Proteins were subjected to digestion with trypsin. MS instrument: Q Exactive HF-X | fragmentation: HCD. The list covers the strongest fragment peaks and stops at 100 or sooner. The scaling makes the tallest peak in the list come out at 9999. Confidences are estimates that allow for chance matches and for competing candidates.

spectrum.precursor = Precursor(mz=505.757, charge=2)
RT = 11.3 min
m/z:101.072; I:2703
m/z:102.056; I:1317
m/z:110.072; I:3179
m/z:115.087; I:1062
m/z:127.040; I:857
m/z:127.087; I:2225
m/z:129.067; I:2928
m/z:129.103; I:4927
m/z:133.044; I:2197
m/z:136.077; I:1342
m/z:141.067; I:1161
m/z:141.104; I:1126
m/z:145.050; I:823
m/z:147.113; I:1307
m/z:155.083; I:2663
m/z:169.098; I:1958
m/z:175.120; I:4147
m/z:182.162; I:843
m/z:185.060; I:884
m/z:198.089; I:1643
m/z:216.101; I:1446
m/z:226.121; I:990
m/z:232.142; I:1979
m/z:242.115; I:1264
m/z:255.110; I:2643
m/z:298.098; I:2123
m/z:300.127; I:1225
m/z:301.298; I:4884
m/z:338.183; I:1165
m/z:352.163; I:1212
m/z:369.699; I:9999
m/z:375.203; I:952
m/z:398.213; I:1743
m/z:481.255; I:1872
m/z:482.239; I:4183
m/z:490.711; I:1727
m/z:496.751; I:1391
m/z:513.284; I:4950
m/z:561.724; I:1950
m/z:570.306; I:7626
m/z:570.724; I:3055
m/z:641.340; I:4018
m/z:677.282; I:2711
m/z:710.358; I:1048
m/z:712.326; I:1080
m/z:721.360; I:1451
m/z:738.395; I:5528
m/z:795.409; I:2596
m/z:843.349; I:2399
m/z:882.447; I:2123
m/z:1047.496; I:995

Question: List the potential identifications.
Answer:
- GASGPAGPSGPR: 0.99

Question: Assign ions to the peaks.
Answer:
* 175.120 = y1
* 513.284 = y5
* 570.306 = y6
* 641.340 = y7
* 738.395 = y8
* 369.699 = y8++
* 795.409 = y9
* 398.213 = y9++
* 882.447 = y10
* 129.067 = b2
* 216.101 = b3
* 721.360 = y8-NH3
* 198.089 = b3-H2O
* 255.110 = b4-H2O
* 352.163 = b5-H2O
* 101.072 = a2
* 496.751 = prec-H2O++
* 127.087 = internal GP-CO
* 141.104 = internal PA-CO
* 155.083 = internal GP
* 169.098 = internal PA
* 226.121 = internal GPA
* 242.115 = internal SGP

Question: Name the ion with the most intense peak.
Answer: Ion y8++ is the peak at m/z 369.699: the last 8 residues (PAGPSGPR), charge 2+.